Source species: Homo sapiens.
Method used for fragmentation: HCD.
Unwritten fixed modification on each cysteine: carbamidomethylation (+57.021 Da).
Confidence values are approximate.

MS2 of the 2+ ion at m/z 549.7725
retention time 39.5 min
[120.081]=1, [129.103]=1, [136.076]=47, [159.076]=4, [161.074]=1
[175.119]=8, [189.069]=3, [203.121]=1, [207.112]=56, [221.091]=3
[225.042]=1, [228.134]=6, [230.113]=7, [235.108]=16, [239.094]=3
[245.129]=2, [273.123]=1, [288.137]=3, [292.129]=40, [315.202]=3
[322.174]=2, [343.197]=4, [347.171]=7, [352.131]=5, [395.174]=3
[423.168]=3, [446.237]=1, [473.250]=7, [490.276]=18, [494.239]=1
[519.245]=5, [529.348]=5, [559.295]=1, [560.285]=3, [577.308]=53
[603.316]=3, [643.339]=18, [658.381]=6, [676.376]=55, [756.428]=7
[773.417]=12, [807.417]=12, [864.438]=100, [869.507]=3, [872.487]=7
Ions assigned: {"120.081": "immonium F", "136.076": "immonium Y", "161.074": "internal-GM-CO", "175.119": "y1", "189.069": "internal-GM", "207.112": "a2", "221.091": "internal-YG", "235.108": "b2", "245.129": "internal-PF", "288.137": "internal-GMV", "292.129": "b3", "352.131": "internal-YGM", "395.174": "a4", "423.168": "b4", "473.250": "y4-NH3", "490.276": "y4", "559.295": "y5-H2O", "560.285": "y5-NH3", "577.308": "y5", "676.376": "y6", "807.417": "y7", "864.438": "y8"}
Matches: {"AYGMVSPFAR": 0.99}
Modified residues: none
Theoretical neutral mass: 1097.5328 Da
Matched intensity: 80%
Backbone bonds with an ion: 6 of 9
Taxon: Homo sapiens
Precursor neutral mass: 1097.530 Da